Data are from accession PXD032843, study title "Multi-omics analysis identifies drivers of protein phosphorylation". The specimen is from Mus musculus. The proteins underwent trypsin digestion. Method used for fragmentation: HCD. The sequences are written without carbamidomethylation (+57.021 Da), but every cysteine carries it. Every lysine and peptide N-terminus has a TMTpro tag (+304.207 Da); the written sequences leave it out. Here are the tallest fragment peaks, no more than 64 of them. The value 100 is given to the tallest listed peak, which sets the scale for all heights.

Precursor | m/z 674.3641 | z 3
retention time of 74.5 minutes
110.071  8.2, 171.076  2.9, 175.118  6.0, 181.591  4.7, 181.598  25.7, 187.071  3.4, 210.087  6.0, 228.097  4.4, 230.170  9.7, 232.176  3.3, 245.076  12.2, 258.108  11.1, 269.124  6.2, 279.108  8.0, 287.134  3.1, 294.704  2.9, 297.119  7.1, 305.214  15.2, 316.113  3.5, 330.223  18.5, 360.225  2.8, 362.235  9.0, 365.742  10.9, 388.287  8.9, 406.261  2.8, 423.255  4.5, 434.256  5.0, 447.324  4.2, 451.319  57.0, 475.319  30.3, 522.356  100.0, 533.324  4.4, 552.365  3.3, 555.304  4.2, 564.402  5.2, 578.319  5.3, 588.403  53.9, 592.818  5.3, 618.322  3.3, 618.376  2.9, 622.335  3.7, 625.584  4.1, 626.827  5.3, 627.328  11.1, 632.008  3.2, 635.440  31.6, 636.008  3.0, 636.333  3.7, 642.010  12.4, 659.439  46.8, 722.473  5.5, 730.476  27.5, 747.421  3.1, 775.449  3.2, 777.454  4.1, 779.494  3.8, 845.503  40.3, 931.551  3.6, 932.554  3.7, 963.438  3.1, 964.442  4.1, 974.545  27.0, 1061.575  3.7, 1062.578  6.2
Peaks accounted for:
451.319  y(1)
522.356  y(2)
635.440  y(3)
722.473  y(4)
779.494  y(5)
362.235  b(1)
475.319  b(2)
588.403  b(3)
659.439  b(4)
730.476  b(5)
845.503  b(6)
974.545  b(7)
1061.575  b(8)
447.324  a(2)
187.071  AD internal
245.076  DE internal
258.108  AAD internal
316.113  ADE internal
305.214  tag ion
Candidates:
- GILAADEST[Phospho]GSIAK - more likely than not
- GILAADES[Phospho]TGSIAK - less likely